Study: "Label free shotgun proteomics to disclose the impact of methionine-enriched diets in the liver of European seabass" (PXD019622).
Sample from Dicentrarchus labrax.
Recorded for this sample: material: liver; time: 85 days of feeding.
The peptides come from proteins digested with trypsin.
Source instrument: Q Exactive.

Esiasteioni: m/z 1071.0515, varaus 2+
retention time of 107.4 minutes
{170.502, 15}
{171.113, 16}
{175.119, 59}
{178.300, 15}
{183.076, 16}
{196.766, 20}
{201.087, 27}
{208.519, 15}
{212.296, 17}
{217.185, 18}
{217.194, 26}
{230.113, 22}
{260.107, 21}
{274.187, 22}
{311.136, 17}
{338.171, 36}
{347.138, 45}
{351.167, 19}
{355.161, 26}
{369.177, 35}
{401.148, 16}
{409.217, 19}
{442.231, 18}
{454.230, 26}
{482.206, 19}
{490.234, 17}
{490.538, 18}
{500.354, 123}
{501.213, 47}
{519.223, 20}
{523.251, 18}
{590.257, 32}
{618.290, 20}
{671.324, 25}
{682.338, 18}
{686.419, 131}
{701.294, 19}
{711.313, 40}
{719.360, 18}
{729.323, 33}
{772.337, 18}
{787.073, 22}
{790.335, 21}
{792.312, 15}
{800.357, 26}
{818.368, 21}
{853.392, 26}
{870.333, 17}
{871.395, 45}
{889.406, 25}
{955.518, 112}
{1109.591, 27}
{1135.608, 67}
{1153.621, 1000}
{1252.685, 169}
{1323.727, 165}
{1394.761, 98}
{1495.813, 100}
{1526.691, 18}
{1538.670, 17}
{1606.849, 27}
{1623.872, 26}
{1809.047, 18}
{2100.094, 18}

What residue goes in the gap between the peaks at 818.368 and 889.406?
Measured gap 71.038 versus residue mass 71.037: a match to alanine (A).

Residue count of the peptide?
Its length is 21 residues.

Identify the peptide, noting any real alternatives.
EAVSMQTAAVPTPGDADLLVR, probability 99%

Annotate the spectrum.
175.119 [y1 +R], 274.187 [y2 +V], 500.354 [y4 +LL], 686.419 [y6 +AD], 955.518 [y9 +PGD], 1153.621 [y11 +PT], 1252.685 [y12 +V], 1323.727 [y13 +A], 1394.761 [y14 +A], 1495.813 [y15 +T], 1623.872 [y16 +Q], 201.087 [b2 +EA], 818.368 [b8], 889.406 [b9 +A], 1135.608 [y11-H2O], 1606.849 [y16-NH3], 183.076 [b2-H2O], 369.177 [b4-H2O], 729.323 [b7-H2O], 800.357 [b8-H2O], 871.395 [b9-H2O], 171.113 [AV internal], 230.113 [QT internal], 260.107 [MQ internal], 347.138 [SMQ internal]

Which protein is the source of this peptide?
15-oxoprostaglandin 13-reductase (A0A8C4DKS5), residues 73 to 93.

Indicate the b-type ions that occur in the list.
b2, b8 and b9.

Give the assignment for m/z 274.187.
Assignment for m/z 274.187: y2, i.e. the last 2 residues (VR), charge 1+.

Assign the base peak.
m/z 1153.621, ion y11, the last 11 residues (PTPGDADLLVR), charge 1+.